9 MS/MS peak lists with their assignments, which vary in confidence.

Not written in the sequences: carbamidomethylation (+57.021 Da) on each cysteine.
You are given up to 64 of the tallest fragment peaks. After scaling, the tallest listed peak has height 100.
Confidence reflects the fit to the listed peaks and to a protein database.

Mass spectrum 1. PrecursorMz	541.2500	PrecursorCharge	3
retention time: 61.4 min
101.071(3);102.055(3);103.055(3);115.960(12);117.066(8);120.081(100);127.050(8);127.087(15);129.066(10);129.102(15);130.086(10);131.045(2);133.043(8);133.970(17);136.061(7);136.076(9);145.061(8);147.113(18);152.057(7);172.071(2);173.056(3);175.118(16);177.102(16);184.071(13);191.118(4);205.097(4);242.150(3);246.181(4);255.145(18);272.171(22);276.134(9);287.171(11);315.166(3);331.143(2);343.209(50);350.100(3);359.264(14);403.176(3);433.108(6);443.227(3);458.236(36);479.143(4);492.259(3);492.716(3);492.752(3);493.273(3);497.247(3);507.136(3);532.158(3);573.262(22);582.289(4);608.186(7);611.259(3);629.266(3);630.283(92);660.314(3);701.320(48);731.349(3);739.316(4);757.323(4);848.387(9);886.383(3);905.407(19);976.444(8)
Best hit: GSGLCK(+43.01)AGFAGDDAPR
Certainty: favoured
Other possibilities: (+43.01)-GSGLCKAGFAGDDAPR (outside chance)
The site of the modification is ambiguous.
Precursor neutral mass: 1620.728 Da
Marked peaks for the first candidate: 120.081 [immonium F], 630.283 [y6], 343.209 [y3], 701.320 [y7], 458.236 [y4], 272.171 [y2], 573.262 [y5], 905.407 [y9], 255.145 [y2-NH3], 175.118 [y1], 177.102 [internal GF-CO], 184.071 [b3-H2O], 287.171 [a4], 129.066 [internal AG], 848.387 [y8], 276.134 [internal AGF], 133.043 [immonium C(cam)], 976.444 [y10], 145.061 [b2], 127.050 [b2-H2O], 117.066 [a2], 205.097 [internal GF], 757.323 [b8-NH3], 315.166 [b4], 101.071 [internal AG-CO], 173.056 [internal GD], 403.176 [internal CK(+43.01)A], 629.266 [b6-NH3], 331.143 [internal GLC]

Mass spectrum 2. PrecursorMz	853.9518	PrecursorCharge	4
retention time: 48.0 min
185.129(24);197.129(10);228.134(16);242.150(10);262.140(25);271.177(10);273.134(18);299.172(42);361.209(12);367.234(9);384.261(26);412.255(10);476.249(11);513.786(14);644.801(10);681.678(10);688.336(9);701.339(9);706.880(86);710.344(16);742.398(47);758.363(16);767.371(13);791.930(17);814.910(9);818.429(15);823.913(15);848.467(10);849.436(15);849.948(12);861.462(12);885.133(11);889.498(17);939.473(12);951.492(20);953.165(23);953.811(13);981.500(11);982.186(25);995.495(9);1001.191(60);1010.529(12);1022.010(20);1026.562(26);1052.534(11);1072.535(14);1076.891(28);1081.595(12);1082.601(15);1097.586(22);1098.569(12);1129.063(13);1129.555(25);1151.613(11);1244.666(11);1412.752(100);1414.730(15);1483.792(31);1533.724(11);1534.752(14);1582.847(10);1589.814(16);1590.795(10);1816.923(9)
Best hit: ALGGLGSGFASNREELSALVAPAFAHTSQVLVDK
Certainty: secure
Modified residues: none
Precursor neutral mass: 3411.778 Da
Residues whose order the peaks leave open: A1-L2, G8-F9, S11-S17, P22-A23, T27-L31, D33-K34
Marked peaks: 1412.752 [y13], 706.880 [y13^2+], 1001.191 [y29^3+], 742.398 [y14^2+], 299.172 [b4], 1483.792 [y14], 1076.891 [y32^3+], 1026.562 [y9], 384.261 [a5], 262.140 [y2], 982.186 [y28^3+], 185.129 [b2], 953.165 [y27^3+], 1097.586 [y10], 791.930 [y15^2+], 889.498 [y8], 228.134 [internal QV], 849.436 [prec-H2O^4+], 823.913 [b17^2+], 513.786 [y9^2+], 361.209 [y3], 861.462 [y24^3+], 1244.666 [y11], 885.133 [y25^3+], 242.150 [b3], 271.177 [a4], 412.255 [b5], 1582.847 [y15], 848.467 [y16^2+], 814.910 [b17-H2O^2+]

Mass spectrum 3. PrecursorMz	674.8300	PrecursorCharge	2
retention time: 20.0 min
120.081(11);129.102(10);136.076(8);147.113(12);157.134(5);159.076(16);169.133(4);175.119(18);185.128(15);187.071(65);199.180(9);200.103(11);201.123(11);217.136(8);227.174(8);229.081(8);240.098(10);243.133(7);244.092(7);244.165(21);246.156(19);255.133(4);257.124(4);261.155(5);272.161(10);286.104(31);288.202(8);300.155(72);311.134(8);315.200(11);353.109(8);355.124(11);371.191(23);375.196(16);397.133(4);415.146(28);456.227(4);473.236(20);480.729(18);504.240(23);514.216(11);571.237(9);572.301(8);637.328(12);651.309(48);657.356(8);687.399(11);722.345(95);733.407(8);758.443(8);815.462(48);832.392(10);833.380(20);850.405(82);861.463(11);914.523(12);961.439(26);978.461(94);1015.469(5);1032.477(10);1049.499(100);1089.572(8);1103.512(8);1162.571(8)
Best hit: DALAQQAFEEAR
Certainty: secure
Modified residues: none
Precursor neutral mass: 1347.645 Da
Residues whose order the peaks leave open: D1-A2
Marked peaks: 1049.499 [y9], 722.345 [y6], 978.461 [y8], 850.405 [y7], 300.155 [b3], 187.071 [b2], 651.309 [y5], 961.439 [y8-NH3], 504.240 [y4], 371.191 [b4], 833.380 [y7-NH3], 246.156 [y2], 175.119 [y1], 480.729 [y8-H2O^2+], 375.196 [y3], 159.076 [a2], 185.128 [internal AL], 200.103 [internal AQ], 120.081 [immonium F], 832.392 [y7-H2O], 1032.477 [y9-NH3], 272.161 [a3], 157.134 [internal AL-CO], 257.124 [internal QQ]

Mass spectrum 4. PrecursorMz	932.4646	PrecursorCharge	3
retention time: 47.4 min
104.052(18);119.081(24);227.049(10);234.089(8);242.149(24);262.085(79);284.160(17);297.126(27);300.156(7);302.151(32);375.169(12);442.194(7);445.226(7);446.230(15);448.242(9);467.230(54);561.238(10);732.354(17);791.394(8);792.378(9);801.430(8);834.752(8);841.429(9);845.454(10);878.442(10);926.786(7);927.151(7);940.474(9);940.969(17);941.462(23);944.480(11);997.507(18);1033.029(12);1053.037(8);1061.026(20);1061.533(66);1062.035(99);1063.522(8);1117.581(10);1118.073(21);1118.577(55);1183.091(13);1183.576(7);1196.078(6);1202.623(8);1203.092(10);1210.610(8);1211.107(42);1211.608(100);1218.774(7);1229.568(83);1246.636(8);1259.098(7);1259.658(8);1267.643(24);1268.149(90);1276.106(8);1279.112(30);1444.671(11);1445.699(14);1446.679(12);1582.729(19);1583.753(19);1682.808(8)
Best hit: TCLGELGAIAQVHAEN(+0.98)GDIIAQEQTR
Certainty: probable
Modified residues: deamidation on N16
Precursor neutral mass: 2794.372 Da
Residues whose order the peaks leave open: T1-C2, G4-E5, A10-V12, A14-I19, A21-R26
Marked peaks: 1211.608 [y23^2+ M+1], 1062.035 [y20^2+ M+1], 262.085 [b2], 1061.533 [y20^2+], 1211.107 [y23^2+], 242.149 [internal LGA], 1267.643 [y24^2+], 1118.073 [y21^2+], 1582.729 [y14], 997.507 [y18^2+], 940.969 [y17^2+], 732.354 [y6], 1445.699 [y13], 375.169 [b3], 1033.029 [y19^2+], 845.454 [y7], 561.238 [b5], 1053.037 [y20-NH3^2+], 234.089 [a2], 300.156 [internal LGE], 926.786 [prec-NH3^3+]

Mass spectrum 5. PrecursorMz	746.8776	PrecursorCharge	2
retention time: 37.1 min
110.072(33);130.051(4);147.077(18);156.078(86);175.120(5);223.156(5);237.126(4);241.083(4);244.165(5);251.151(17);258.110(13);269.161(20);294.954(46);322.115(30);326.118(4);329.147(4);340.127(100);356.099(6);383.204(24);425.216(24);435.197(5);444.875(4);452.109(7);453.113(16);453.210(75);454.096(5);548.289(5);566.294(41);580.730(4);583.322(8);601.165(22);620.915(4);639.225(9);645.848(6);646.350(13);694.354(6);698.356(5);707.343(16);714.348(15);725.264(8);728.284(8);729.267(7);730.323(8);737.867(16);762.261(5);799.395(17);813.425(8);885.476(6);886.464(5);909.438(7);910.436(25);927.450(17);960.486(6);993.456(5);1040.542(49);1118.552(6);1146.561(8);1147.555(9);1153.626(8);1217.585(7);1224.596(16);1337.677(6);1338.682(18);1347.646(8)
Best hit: SDHLIQTDTVNLH
Certainty: secure
Modified residues: none
Precursor neutral mass: 1491.741 Da
Residues whose order the peaks leave open: S1-D2, T9-V10
Marked peaks: 340.127 [b3], 156.078 [y1], 453.210 [b4], 1040.542 [y9], 566.294 [b5], 110.072 [immonium H], 322.115 [b3-H2O], 910.436 [b8], 425.216 [a4], 383.204 [y3], 269.161 [y2], 927.450 [y8], 251.151 [y2-H2O], 799.395 [y7], 737.867 [prec-H2O^2+], 1224.596 [b11], 1153.626 [y10], 583.322 [y5], 909.438 [y8-H2O], 694.354 [b6], 1337.677 [b12], 645.848 [y11^2+], 435.197 [b4-H2O], 548.289 [b5-H2O], 698.356 [y6], 993.456 [b9-H2O]

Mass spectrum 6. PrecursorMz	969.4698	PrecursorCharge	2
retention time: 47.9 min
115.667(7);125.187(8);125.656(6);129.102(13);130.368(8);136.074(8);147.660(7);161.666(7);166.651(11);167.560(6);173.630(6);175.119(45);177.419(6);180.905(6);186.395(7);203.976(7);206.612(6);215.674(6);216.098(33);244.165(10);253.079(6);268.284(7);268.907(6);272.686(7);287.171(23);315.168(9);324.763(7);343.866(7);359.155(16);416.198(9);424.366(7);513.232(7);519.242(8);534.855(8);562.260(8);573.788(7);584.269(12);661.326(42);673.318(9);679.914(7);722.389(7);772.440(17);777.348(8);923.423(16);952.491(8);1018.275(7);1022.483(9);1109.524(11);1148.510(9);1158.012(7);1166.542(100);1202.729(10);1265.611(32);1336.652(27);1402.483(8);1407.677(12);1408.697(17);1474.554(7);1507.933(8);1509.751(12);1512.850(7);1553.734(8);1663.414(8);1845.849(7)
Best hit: TGGVDTAAVGSVFDVSNADR
Certainty: secure
Modified residues: none
Precursor neutral mass: 1936.925 Da
Residues whose order the peaks leave open: T1-G3, D5-T6, F13-D14, S16-D19
Marked peaks: 1166.542 [y11], 175.119 [y1], 661.326 [y6], 216.098 [b3], 1265.611 [y12], 1336.652 [y13], 287.171 [a4], 359.155 [internal DTAA], 923.423 [y8], 584.269 [b7-H2O], 1407.677 [y14], 1109.524 [y10], 673.318 [b8], 315.168 [b4], 1022.483 [y9], 562.260 [y5], 513.232 [b6-H2O]

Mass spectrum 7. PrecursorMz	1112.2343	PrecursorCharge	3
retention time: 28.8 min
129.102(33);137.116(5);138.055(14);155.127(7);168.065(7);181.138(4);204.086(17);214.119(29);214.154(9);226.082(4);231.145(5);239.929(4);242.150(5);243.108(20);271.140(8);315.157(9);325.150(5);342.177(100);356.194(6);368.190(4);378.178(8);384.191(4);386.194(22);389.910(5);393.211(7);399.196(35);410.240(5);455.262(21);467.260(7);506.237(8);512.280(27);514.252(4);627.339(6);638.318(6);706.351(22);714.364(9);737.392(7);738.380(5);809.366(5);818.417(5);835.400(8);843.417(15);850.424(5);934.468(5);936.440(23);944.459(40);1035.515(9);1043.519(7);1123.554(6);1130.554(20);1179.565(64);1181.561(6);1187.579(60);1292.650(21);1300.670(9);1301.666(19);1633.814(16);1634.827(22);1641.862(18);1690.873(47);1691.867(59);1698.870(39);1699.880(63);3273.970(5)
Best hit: (+43.01)-KAVNEKSCNCLLLKVNQIGSVTESLQACK
Certainty: probable
Modified residues: carbamylation on the N-terminus
Precursor neutral mass: 3333.681 Da
Residues whose order the peaks leave open: K1-K14, V15-Q17, G19-S20, S24-L25, A27-K29
Marked peaks: 1179.565 [y11], 129.102 [y1-H2O], 936.440 [y8], 706.351 [y6], 1634.827 [y15 M+1], 1292.650 [y12], 1633.814 [y15], 1035.515 [y9], 378.178 [y3], 506.237 [y4], 835.400 [y7], 638.318 [y12-NH3^2+]

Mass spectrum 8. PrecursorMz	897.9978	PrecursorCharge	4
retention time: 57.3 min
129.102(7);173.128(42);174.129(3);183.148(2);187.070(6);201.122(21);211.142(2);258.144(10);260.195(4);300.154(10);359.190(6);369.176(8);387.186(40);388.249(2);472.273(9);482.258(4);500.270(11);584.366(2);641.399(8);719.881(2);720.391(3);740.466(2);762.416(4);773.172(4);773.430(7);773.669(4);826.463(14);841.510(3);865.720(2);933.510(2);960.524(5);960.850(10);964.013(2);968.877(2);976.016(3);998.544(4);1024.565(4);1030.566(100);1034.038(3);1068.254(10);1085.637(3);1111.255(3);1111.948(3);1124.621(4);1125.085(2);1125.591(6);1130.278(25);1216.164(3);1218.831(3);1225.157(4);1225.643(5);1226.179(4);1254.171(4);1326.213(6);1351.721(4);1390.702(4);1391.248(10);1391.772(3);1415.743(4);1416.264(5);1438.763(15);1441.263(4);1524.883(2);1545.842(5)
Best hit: SLGEIPIVESEIKKEAGELKPEEEITVGPVQKL
Certainty: probable
Modified residues: none
Precursor neutral mass: 3587.962 Da
Residues whose order the peaks leave open: S1-L2, P6-I7, V8-E9, S10-A16, G17-K20, E22-I25, P29-V30, K32-L33
Marked peaks: 1030.566 [y28^3+], 173.128 [a2], 387.186 [b4], 1130.278 [y31^3+], 201.122 [b2], 1438.763 [y13], 500.270 [b5], 300.154 [internal LGE], 258.144 [b3], 1068.254 [y29^3+], 472.273 [a5], 641.399 [y6], 369.176 [b4-H2O], 359.190 [a4], 1326.213 [y24^2+], 187.070 [internal GE], 960.524 [y26^3+], 1416.264 [b26-H2O^2+], 482.258 [b5-H2O], 260.195 [y2], 1124.621 [b21^2+], 841.510 [y8], 1111.255 [y30^3+], 740.466 [y7], 183.148 [internal IP-CO], 388.249 [y3], 933.510 [y17^2+], 211.142 [internal IP], 584.366 [y5], 719.881 [y13^2+]

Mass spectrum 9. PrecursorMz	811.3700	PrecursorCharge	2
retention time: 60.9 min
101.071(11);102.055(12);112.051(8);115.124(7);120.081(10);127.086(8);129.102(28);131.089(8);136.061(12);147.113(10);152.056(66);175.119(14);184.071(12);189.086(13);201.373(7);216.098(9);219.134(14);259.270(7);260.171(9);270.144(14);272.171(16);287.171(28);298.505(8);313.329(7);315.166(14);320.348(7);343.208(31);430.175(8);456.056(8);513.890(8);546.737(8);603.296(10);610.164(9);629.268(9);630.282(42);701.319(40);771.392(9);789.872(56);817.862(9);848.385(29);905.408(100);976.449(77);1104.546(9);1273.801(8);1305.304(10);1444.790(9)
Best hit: (+43.01)-GSGLCKAGFAGDDAPR
Certainty: probable
Other possibilities: GSGLCK(+43.01)AGFAGDDAPR (outside chance)
The site of the modification is ambiguous.
Modified residues: carbamylation on the N-terminus
Precursor neutral mass: 1620.725 Da
Residues whose order the peaks leave open: G1-C5, G11-D13
Marked peaks for the first candidate: 905.408 [y9], 976.449 [y10], 630.282 [y6], 701.319 [y7], 343.208 [y3], 848.385 [y8], 272.171 [y2], 175.119 [y1], 120.081 [immonium F], 629.268 [b6-NH3], 1104.546 [y11]

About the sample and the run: Organism(s): Homo sapiens. The method of fragmentation was HCD.